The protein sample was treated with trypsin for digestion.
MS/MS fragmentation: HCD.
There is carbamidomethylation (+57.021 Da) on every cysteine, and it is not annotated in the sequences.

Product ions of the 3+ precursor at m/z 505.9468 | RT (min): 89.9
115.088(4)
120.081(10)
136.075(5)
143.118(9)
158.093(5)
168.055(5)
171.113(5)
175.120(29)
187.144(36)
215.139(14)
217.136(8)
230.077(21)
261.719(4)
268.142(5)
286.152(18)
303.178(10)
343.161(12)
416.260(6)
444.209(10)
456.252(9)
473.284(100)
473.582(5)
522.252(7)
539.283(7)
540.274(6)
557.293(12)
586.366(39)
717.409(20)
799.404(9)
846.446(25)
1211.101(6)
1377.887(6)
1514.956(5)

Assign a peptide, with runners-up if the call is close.
TIDNLLEMLGLQR
Confidence: high, 99%
Lower-ranked matches: nothing close

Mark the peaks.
{"y1": 175.120, "y2": 303.178, "y3": 416.260, "y4": 473.284, "y5": 586.366, "y6": 717.409, "y7": 846.446, "b2": 215.139, "b4": 444.209, "b5": 557.293, "b7": 799.404, "y1-NH3": 158.093, "y2-NH3": 286.152, "y4-NH3": 456.252, "b5-H2O": 539.283, "b5-NH3": 540.274, "a2": 187.144, "LG-CO internal": 143.118, "LG internal": 171.113, "DN internal": 230.077, "IDN internal": 343.161}

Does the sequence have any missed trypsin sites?
Zero.

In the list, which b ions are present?
b2, b4, b5 and b7.